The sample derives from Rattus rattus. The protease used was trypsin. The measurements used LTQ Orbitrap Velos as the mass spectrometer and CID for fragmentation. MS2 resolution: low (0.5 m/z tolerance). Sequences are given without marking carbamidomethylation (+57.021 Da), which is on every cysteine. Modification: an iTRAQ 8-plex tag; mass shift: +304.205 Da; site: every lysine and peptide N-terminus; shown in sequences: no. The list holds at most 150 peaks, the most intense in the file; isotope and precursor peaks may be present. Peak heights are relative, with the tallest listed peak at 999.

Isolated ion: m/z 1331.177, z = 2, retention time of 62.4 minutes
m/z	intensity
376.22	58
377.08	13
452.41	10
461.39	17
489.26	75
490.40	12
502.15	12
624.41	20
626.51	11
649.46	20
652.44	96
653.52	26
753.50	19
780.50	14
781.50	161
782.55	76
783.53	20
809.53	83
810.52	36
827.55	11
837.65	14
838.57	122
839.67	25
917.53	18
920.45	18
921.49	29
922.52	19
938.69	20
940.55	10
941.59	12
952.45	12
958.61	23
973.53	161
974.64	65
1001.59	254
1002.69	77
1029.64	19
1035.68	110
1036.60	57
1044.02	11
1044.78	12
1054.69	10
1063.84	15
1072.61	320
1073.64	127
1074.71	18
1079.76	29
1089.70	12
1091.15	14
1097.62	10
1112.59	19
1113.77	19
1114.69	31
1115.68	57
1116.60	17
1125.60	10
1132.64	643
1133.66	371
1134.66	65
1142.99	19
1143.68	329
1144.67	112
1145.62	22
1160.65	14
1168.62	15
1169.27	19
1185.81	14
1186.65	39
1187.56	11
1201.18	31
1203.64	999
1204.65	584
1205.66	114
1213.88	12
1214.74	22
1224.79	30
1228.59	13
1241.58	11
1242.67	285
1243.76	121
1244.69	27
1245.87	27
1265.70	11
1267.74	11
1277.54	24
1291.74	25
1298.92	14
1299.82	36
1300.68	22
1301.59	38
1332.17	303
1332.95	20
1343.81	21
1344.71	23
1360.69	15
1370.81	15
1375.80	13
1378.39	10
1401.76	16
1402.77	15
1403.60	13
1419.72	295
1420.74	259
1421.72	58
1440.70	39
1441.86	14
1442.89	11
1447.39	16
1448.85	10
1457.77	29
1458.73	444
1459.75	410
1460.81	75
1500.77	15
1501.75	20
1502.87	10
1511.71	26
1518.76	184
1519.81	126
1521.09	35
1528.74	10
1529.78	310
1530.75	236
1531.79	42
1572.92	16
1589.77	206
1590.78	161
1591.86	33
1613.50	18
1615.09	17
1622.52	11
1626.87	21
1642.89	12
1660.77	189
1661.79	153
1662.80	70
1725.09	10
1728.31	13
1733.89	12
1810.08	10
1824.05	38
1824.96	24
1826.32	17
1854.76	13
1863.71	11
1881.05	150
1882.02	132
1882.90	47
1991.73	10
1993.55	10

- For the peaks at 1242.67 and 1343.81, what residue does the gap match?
  Here the gap is 101.14, a match for threonine (T) with its residue mass of 101.05.

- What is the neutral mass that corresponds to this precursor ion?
  2660.339 Da = 2 × (m/z − 1.00728).

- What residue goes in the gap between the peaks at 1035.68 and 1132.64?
  Gap: 96.96 | Match: proline (P) | Residue mass: 97.05

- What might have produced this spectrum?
  ALYEGYAAVTDAPPECFLTLR [very strong, 99%]

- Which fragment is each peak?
  b1+ = 376.22, b1+ isotope = 377.08, b2+ = 489.26, b2+ isotope = 490.40, a3+ = 624.41, b3+ = 652.44, b3+ isotope = 653.52, b4+ = 781.50, b4+ isotope = 782.55, y6+ = 809.53, b5+ = 838.57, b5+ isotope = 839.67, y7-NH3+ = 921.49, y7-NH3+ isotope = 922.52, a6+ = 973.53, b6+ = 1001.59, b6+ isotope = 1002.69, y8+ = 1035.68, y8+ isotope = 1036.60, b7+ = 1072.61, b7+ isotope = 1073.64, y9-H2O+ = 1114.69, y9+ = 1132.64, y9+ isotope = 1133.66, b8+ or y20++ = 1143.68, y10-NH3+ = 1186.65, y10-NH3+ isotope = 1187.56, y10+ = 1203.64, y10+ isotope = 1204.65, a9+ = 1214.74, b9-H2O+ = 1224.79, b9+ = 1242.67, b9+ isotope = 1243.76, y11-NH3+ = 1301.59, b10+ = 1343.81, y12+ = 1419.72, y12+ isotope = 1420.74, b11-H2O+ = 1440.70, b11-H2O+ isotope = 1441.86, b11+ = 1458.73, b11+ isotope = 1459.75, b12-H2O+ = 1511.71, y13+ = 1518.76, y13+ isotope = 1519.81, b12+ = 1529.78, b12+ isotope = 1530.75, y14+ = 1589.77, y14+ isotope = 1590.78, b13+ = 1626.87, y15+ = 1660.77, y15+ isotope = 1661.79, y16+ = 1824.05, y17+ = 1881.05, y17+ isotope = 1882.02

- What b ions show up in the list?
  b1, b2, b3, b4, b5, b6, b7, b9, b10, b11, b12 and b13.